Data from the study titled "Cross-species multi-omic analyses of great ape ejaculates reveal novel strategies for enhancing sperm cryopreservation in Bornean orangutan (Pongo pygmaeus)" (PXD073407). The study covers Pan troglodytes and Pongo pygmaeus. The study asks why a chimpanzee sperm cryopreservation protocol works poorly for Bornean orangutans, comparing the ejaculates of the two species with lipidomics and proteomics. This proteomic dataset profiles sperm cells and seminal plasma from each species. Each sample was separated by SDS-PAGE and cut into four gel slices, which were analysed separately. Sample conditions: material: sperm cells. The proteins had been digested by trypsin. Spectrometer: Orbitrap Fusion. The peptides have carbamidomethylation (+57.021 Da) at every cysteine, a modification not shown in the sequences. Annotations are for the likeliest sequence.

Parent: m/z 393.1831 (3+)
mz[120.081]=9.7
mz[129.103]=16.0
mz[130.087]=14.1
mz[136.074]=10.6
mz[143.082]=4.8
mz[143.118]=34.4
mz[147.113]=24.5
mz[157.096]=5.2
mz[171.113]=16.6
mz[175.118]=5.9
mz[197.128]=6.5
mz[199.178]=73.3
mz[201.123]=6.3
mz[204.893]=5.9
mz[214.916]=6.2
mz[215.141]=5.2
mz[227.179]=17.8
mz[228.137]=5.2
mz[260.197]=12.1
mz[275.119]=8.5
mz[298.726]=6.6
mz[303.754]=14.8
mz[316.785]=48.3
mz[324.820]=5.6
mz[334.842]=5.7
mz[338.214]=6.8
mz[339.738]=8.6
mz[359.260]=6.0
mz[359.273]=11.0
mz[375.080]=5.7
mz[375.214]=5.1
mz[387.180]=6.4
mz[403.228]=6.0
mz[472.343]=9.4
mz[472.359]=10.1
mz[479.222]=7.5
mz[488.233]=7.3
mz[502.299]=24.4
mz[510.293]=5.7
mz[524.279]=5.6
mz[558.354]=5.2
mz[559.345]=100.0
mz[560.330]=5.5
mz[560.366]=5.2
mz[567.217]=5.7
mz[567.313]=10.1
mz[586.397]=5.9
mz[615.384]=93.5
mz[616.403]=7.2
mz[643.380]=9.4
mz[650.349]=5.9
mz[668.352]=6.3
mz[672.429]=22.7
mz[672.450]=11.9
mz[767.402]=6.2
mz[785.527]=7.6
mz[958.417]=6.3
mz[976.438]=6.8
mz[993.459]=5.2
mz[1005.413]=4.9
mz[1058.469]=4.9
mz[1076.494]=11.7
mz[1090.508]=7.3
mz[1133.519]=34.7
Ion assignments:
147.11: y1 +K
510.29: y4 +SLY
567.31: y5 +G
488.23: y9²⁺
1076.49: y10 +T
129.10: y1-H2O
130.09: y1-NH3
958.42: y9-NH3
479.22: y9-H2O²⁺
1058.47: y10-H2O
387.18: prec-H2O³⁺
136.07: imm. Y
Proposed peptide: TTVGVDGSLYK with a calcium ion in place of two protons (+37.947 Da); the site is not settled [40%]
Observed mass: 1176.527 Da